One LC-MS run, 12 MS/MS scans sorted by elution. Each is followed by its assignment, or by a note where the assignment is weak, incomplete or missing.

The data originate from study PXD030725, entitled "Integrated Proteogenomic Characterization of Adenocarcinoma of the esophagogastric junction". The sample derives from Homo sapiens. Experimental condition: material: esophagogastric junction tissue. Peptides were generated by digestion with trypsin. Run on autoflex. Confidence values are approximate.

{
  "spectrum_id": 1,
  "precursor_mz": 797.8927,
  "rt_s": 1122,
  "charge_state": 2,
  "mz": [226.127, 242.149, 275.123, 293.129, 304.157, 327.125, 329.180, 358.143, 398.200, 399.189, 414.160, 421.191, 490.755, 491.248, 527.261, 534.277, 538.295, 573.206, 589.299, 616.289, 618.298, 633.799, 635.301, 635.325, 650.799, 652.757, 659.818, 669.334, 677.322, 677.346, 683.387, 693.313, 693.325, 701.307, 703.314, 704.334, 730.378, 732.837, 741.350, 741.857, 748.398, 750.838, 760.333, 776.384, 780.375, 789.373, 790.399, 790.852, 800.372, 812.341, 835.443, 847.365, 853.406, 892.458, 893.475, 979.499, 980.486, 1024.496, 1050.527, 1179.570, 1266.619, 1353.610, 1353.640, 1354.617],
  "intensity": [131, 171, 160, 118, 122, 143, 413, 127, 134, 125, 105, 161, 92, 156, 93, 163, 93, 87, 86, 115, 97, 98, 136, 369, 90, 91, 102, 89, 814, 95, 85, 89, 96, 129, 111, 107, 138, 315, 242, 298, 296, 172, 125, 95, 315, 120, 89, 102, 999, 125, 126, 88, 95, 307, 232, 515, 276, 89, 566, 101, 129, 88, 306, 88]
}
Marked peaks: 293.13: y2 +HH, 421.19: y3 +Q, 534.28: y4 +L, 635.33: y5 +T, 748.40: y6 +L, 835.44: y7 +S, 892.46: y8 +G, 979.50: y9 +S, 1050.53: y10 +A, 1179.57: y11 +E, 1266.62: y12 +S, 633.80: y12(2+), 1353.64: y13 +S, 677.32: y13(2+), 741.35: y14(2+) +Q, 242.15: b2 +IQ, 329.18: b3 +S, 616.29: b6 +SEA, 703.31: b7 +S, 760.33: b8 +G, 847.37: b9 +S, 275.12: y2-H2O, 618.30: y5-NH3, 732.84: y14-NH3(2+), 398.20: b4-H2O, 399.19: b4-NH3, 789.37: p-NH3(2+), 741.86: y14(2+)+i
Putative peptide: IQSSEASGSLTLQHH
Confidence: 99%

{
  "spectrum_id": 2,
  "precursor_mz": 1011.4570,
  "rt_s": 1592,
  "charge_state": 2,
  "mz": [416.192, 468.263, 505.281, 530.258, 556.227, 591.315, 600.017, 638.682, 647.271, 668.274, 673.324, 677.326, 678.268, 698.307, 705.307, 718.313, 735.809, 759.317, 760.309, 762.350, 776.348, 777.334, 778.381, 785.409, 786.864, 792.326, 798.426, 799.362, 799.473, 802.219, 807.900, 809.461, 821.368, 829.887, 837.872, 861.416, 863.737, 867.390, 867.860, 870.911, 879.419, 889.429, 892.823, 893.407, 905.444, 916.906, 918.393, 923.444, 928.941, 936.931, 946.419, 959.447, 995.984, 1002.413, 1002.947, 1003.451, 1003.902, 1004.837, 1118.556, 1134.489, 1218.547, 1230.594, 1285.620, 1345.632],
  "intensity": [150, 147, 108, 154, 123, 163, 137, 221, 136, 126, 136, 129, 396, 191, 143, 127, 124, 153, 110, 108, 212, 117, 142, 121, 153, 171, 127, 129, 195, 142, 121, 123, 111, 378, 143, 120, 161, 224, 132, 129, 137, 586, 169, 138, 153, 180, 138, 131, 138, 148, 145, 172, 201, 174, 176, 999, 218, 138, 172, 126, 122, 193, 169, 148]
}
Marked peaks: 678.27: y6, 792.33: y7 +N, 705.31: b6, 776.35: b7 +A, 889.43: b8 +I, 1003.45: b9 +N, 1230.59: b11 +LN, 893.41: b16(2+), 936.93: b17(2+) +S, 1002.41: y9-NH3, 759.32: b7-NH3, 1002.95: p-NH3(2+)
Putative peptide: HHNQSTAINLNNPESQSM
Confidence: 90%

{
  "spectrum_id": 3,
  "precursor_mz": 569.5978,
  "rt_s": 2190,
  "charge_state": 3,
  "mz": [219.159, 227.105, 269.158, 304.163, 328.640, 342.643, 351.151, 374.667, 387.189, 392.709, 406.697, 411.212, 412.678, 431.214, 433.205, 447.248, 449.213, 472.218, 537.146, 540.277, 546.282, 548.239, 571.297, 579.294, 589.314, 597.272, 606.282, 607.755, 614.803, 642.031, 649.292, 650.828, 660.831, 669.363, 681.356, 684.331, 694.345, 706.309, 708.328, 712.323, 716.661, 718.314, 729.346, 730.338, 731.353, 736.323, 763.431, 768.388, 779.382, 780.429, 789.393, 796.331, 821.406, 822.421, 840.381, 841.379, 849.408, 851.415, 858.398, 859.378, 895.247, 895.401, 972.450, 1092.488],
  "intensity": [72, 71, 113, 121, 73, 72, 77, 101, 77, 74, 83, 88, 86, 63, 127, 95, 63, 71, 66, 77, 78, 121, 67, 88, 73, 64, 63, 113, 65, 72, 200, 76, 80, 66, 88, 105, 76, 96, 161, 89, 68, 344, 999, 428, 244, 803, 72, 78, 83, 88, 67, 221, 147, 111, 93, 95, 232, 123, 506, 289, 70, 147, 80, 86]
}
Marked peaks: 304.16: y2 +ER, 433.21: y3 +E, 729.35: y6 +NT(-h2o)V, 858.40: y7 +E, 789.39: y13(2+), 548.24: b4, 649.29: b5 +T, 736.32: b6 +S, 849.41: b7 +L, 1092.49: b9 +EN, 712.32: y6-NH3, 840.38: y7-H2O, 841.38: y7-NH3, 718.31: b6-H2O, 708.33: a6, 431.21: internal TSLE
Putative peptide: ERDFTSLENT(-h2o)VEER
Confidence: 75%
Alternative assignments: ERDFTSLENTVE(-h2o)ER (confidence 10%); something unlisted (confidence 15%)
These differ only in where the modification sits.

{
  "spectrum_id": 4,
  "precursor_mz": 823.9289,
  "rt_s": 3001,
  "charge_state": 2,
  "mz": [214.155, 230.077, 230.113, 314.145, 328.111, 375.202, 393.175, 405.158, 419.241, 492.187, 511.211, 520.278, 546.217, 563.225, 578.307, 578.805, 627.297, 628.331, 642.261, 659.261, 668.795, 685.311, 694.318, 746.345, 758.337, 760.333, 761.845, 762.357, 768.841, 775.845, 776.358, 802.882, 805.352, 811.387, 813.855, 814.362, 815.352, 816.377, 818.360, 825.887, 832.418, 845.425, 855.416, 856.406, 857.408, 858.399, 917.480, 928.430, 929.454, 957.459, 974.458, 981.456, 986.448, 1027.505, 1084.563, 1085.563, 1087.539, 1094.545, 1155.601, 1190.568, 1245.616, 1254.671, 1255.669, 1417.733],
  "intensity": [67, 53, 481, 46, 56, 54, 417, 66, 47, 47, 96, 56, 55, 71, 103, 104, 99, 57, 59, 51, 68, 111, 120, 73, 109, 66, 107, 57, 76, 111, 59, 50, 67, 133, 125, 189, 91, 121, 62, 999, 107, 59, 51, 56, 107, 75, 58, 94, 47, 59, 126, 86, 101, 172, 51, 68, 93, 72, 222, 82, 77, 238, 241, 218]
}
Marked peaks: 230.11: y2 +PN, 393.18: y3 +Y, 1084.56: b10, 1155.60: b11 +A, 578.31: b11(2+), 1254.67: b12 +V, 1417.73: b13 +Y, 659.26: internal PPEGYD, 578.81: b11(2+)+i, 1085.56: b10+i, 1255.67: b12+i
Putative peptide: VKPPEGYDVVAVYPN
Confidence: 60%
Alternative assignments: something unlisted (confidence 40%)

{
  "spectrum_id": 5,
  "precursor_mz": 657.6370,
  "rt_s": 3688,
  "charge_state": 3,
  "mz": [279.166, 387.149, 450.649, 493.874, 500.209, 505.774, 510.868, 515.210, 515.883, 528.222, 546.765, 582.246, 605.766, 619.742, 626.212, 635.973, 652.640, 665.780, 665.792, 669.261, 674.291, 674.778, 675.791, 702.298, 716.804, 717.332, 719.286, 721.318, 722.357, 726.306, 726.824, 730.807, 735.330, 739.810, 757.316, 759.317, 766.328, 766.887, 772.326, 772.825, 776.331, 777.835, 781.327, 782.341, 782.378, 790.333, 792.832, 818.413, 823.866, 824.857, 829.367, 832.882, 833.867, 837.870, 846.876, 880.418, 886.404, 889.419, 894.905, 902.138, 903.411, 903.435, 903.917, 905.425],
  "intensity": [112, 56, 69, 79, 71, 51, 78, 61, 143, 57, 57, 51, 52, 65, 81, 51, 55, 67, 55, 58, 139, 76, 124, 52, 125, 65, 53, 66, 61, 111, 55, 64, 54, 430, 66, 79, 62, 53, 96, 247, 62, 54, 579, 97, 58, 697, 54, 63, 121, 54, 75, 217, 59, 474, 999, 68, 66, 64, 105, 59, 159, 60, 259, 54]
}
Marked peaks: 279.17: y2 +LF, 766.33: b6, 674.29: b11(2+), 739.81: b12(2+) +M, 790.33: b13(2+) +T, 846.88: b14(2+) +L, 903.41: b15(2+) +L, 880.42: y7-H2O, 665.78: b11-NH3(2+), 730.81: b12-H2O(2+), 781.33: b13-H2O(2+), 837.87: b14-H2O(2+), 894.91: b15-NH3(2+), 387.15: internal EEQ, 903.92: b15(2+)+i
Putative peptide: ELEEQHGIHC(cam)NMTLLF
Confidence: 70%
Alternative assignments: something unlisted (confidence 30%)

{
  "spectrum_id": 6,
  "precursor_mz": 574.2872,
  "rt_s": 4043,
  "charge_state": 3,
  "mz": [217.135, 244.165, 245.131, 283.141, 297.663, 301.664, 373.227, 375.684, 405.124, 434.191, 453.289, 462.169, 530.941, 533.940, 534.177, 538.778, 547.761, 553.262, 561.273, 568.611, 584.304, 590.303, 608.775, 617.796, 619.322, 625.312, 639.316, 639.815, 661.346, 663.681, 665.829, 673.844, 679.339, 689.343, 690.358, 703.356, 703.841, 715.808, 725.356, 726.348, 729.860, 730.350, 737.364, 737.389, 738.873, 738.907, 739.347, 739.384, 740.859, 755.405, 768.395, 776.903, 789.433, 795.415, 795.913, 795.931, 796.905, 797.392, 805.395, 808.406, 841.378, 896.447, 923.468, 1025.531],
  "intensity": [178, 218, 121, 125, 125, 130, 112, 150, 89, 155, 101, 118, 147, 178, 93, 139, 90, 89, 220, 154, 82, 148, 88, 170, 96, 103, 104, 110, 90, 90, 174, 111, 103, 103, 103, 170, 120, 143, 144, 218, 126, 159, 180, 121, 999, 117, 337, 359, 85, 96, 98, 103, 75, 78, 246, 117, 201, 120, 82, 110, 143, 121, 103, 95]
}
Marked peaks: no assignments
Putative peptide: none found

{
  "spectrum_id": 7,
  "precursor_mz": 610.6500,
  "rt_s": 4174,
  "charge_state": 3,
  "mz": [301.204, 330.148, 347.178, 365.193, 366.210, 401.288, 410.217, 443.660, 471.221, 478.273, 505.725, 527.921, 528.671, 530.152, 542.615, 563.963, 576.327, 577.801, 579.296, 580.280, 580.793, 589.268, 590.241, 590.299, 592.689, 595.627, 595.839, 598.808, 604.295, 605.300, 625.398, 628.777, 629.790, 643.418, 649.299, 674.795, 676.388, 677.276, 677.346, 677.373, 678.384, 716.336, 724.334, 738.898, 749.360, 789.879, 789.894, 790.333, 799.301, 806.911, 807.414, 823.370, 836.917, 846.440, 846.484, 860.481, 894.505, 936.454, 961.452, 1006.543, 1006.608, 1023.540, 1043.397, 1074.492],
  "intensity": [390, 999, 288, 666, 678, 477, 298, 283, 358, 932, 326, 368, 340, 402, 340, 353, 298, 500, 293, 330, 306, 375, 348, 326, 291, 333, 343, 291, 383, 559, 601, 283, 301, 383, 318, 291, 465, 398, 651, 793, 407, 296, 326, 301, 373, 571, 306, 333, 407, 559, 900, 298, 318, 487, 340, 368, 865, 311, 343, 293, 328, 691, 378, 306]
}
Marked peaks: 401.29: y3 +ILR, 643.42: y5 +EL, 894.51: y8 +N(-nh3)GP, 1023.54: y9 +E, 577.80: y10(2+) +M, 365.19: b3 +NLH, 478.27: b4 +I, 676.39: b6 +PT, 807.41: b7 +M, 936.45: b8 +E, 625.40: y5-H2O, 347.18: b3-H2O, 330.15: internal PTM
Putative peptide: NLHIPTMEN(-nh3)GPELILR
Confidence: 40%
Alternative assignments: something unlisted (confidence 60%)

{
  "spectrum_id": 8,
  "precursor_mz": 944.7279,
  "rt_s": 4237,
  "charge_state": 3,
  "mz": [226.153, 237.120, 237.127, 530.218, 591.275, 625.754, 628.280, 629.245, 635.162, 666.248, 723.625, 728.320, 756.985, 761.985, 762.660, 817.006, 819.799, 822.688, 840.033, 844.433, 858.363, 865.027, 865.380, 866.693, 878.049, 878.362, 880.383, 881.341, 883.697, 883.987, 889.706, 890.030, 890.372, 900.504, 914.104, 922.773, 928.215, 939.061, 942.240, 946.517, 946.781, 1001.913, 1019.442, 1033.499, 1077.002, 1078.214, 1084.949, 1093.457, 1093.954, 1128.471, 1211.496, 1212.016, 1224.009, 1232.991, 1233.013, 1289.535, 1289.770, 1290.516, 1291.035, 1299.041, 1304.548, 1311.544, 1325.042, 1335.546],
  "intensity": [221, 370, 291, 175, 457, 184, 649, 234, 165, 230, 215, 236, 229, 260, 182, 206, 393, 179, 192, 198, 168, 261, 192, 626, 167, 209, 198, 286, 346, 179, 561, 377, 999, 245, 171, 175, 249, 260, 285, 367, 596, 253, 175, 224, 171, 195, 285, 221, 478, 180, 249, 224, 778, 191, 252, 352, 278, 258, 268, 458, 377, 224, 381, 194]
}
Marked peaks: 237.12: y2 +AF, 628.28: y5 +PYM, 1093.46: y18(2+), 881.34: b15(2+), 1001.91: b17(2+) +IK, 1233.01: b21(2+), 1084.95: y18-NH3(2+), 629.25: b6-H2O, 728.32: b7-H2O, 865.38: b8-H2O, 1093.95: b19-H2O(2+), 1224.01: b21-H2O(2+), 1289.54: b22-H2O(2+), 1325.04: b23-H2O(2+), 939.06: p-NH3(3+)
Putative peptide: EPGEYAVHIMC(cam)DDEDIKDSPYMAF
Confidence: 90%

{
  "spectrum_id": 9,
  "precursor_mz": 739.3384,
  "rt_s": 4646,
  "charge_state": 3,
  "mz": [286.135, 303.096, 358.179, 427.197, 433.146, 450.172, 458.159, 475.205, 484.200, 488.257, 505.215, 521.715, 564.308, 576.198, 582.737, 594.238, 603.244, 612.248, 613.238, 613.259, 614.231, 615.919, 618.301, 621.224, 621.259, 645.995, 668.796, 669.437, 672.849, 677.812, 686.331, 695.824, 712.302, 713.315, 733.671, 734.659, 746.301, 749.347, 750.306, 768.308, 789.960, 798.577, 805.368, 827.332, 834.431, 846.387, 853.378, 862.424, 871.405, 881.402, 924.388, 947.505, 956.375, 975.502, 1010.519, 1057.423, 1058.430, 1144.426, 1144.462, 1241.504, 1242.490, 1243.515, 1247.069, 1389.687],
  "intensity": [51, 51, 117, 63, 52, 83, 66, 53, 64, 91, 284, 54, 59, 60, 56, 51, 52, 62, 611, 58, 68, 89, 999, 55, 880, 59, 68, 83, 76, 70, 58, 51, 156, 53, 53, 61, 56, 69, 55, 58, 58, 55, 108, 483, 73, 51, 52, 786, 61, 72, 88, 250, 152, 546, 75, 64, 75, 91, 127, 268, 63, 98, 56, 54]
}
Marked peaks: 450.17: y3 +DC(cam)R, 613.24: y4 +Y, 712.30: y5 +V, 827.33: y6 +D, 956.38: y7 +E, 1057.42: y8 +T, 1144.46: y9 +S, 1241.50: y10 +P, 621.26: y10(2+), 677.81: y11(2+) +L, 505.22: b3 +(cam)-FHY, 618.30: b4 +L, 358.18: b5(2+) +P, 862.42: b6 +F, 975.50: b7 +L, 488.26: b7(2+), 1389.69: b11, 433.15: y3-NH3, 612.25: y10-H2O(2+), 668.80: y11-H2O(2+), 686.33: b11-H2O(2+), 834.43: a6, 947.51: a7, 733.67: p-NH3(3+), 1058.43: y8+i
Putative peptide: (cam)-FHYLPFLPSTEDVYDC(cam)R
Confidence: 35%
Alternative assignments: FH(cam)YLPFLPSTEDVYDC(cam)R (confidence 35%); something unlisted (confidence 30%)
These differ only in where the modification sits.

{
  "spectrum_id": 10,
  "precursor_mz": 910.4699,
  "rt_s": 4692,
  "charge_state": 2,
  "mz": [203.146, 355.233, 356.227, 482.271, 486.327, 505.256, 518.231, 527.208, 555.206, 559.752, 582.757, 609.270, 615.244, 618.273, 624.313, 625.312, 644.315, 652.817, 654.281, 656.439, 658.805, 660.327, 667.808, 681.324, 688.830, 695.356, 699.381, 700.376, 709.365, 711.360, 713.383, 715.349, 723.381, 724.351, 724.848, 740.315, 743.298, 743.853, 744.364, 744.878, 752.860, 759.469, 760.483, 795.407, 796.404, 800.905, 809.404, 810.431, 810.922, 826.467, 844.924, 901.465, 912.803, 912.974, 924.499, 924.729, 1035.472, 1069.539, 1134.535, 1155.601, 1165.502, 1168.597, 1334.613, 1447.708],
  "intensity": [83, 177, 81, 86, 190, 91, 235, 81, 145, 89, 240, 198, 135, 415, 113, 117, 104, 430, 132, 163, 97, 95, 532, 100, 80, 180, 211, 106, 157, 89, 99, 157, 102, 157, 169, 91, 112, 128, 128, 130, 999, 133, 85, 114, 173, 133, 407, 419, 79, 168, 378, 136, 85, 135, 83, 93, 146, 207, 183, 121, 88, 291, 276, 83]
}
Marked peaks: 486.33: y5, 656.44: y7 +AV, 810.43: y17(2+), 615.24: b6, 743.30: b8 +GA, 582.76: b12(2+), 618.27: b13(2+) +A, 1334.61: b14 +V, 667.81: b14(2+), 1447.71: b15 +L, 724.35: b15(2+), 752.86: b16(2+) +G, 809.40: b17(2+) +I, 844.92: b18(2+) +A, 355.23: y4-H2O, 609.27: b13-H2O(2+), 658.81: b14-H2O(2+), 715.35: b15-H2O(2+), 743.85: b16-H2O(2+), 901.47: p-H2O(2+), 724.85: b15(2+)+i
Putative peptide: EAPADMGAHQGVAVLGIAL
Confidence: 99%

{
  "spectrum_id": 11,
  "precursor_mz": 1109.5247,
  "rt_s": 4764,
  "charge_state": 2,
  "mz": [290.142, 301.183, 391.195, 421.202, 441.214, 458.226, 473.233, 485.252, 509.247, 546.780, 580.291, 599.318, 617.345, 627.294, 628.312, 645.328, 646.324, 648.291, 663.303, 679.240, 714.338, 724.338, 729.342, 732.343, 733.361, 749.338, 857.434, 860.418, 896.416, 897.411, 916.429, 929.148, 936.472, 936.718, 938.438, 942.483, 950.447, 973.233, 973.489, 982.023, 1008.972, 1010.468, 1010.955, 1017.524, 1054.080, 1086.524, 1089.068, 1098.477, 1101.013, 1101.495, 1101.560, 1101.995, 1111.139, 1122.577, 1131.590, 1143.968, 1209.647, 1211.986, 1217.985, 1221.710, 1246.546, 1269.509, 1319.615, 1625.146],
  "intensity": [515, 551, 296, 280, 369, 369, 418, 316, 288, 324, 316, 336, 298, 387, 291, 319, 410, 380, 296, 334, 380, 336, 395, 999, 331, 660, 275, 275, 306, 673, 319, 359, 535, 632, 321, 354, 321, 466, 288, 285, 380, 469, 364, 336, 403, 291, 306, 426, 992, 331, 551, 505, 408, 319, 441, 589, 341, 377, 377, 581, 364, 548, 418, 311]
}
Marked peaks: 290.14: y2 +DR, 648.29: y6, 749.34: y7 +T, 896.42: y8 +F, 1010.47: y9 +N, 1008.97: y20(2+), 645.33: b8, 732.34: b9 +S, 860.42: b10 +Q, 973.49: b11 +L, 441.21: b6-H2O, 714.34: b9-H2O
Putative peptide: SLGSGGSVSQLFSNFTGSVDDR as its M+1 isotope
Confidence: 65%
Alternative assignments: SLGSGGSVSQLFSN(deam)FTGSVDDR (confidence 25%)
Deamidation and a 13C precursor both add about 1 Da.

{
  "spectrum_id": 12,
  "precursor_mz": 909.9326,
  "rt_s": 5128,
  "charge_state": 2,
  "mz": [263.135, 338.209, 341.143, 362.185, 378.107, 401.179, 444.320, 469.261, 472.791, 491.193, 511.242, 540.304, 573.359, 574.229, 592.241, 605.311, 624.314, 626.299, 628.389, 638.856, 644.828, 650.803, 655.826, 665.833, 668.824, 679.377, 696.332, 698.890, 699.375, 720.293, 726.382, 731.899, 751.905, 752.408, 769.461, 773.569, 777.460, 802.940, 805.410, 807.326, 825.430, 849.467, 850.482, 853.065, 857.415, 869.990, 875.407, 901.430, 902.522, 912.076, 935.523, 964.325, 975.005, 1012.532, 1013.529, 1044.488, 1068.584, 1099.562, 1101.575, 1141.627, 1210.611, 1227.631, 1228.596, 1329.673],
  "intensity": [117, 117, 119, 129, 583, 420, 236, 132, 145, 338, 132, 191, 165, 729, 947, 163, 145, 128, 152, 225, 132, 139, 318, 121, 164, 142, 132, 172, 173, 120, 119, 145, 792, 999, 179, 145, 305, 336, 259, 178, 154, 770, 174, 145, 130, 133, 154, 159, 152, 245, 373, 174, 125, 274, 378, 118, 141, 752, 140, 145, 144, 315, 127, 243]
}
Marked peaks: 444.32: y4, 573.36: y5 +E, 849.47: y7 +FE, 1012.53: y8 +Y, 1099.56: y9 +S, 1227.63: y10 +Q, 378.11: b3 +C(pyrocam)YA, 491.19: b4 +L, 592.24: b5 +T, 720.29: b6 +Q, 807.33: b7 +S, 605.31: y10-H2O(2+), 655.83: y11-H2O(2+), 574.23: b5-H2O
Putative peptide: C(pyrocam)YALTQSYFEEIALK
Confidence: 70%
Alternative assignments: something unlisted (confidence 30%)